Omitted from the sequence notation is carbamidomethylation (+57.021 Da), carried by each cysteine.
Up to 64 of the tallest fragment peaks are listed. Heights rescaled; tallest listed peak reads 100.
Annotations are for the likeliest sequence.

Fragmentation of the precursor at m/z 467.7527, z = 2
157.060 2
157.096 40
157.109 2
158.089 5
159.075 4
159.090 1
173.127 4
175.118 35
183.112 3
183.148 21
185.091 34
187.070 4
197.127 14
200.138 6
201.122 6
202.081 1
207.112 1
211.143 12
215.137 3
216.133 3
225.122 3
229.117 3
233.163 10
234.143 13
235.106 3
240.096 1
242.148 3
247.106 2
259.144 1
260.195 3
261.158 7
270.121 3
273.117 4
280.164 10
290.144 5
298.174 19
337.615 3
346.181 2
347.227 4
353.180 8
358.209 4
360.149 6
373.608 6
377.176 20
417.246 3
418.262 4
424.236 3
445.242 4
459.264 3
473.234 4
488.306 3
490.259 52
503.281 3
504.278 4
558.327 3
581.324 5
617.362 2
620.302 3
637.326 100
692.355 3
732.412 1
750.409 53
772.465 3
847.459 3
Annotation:
  637.326 y5
  750.409 y6
  490.259 y4
  157.096 a2
  175.118 y1
  185.091 b2
  183.148 internal PL-28
  377.176 y3
  298.174 b3
  211.143 internal PL
  280.164 b3-18
  233.163 internal LF-28
  261.158 internal LF
  360.149 y3-17
  201.122 internal LS
  158.089 y1-17
  290.144 y2
  473.234 y4-17
  173.127 internal LS-28
  358.209 internal PLF
  445.242 b4
  273.117 y2-17
  417.246 a4
  424.236 y7^2+
  847.459 y7
  620.302 y5-17
  558.327 b5
  183.112 internal LS-18
  157.109 y1-18
Leading candidate: SPLFLSDR, probability 0.99
Molecular formula: C42H67N11O13
Precursor mass error: -1.2 ppm
Bonds covered: 7 of 7
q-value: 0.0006
Observed mass: 933.491 Da
Stretches of unproven order: none

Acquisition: Protein digestion was performed with trypsin. Mass spectrometer: Q Exactive.